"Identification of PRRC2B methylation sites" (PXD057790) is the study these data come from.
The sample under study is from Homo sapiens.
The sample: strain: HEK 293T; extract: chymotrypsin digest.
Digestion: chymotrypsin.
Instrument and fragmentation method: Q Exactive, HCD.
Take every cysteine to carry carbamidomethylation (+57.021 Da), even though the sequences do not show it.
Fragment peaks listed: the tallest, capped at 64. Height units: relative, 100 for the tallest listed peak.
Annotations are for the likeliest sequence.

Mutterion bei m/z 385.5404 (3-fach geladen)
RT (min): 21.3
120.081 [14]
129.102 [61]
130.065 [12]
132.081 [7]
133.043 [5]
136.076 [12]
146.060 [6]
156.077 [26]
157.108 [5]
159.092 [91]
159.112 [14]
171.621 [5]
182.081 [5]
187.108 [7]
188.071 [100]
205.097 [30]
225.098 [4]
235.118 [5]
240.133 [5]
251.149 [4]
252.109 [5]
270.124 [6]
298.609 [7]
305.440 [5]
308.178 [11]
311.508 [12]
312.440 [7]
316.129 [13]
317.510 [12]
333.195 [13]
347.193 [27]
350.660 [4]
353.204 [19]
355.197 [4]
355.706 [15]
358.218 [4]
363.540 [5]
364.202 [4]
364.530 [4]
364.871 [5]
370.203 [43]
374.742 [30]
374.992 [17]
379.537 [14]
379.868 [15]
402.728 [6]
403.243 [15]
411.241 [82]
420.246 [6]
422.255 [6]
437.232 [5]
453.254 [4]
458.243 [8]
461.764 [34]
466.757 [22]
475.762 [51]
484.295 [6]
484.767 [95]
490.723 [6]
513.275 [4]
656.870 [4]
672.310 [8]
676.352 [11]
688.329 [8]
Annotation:
ion	m/z
y(1)	205.10
y(5)	688.33
b(2)++	157.11
b(6)++	347.19
b(7)++	411.24
b(8)++	475.76
y(2)-H2O	316.13
b(3)-NH3	353.20
b(6)-NH3	676.35
b(7)-NH3++	402.73
b(8)-H2O++	466.76
precursor-H2O+++	379.54
precursor-NH3+++	379.87
int PEK	355.20
immonium W	159.09
Interpretation: RRGPPEKEW, high, 99%
Mass error: +0.1 ppm; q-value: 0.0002; Taxon: Homo sapiens; Neutral mass: 1153.599 Da; Order taken from the database: G3-P4, P5-E6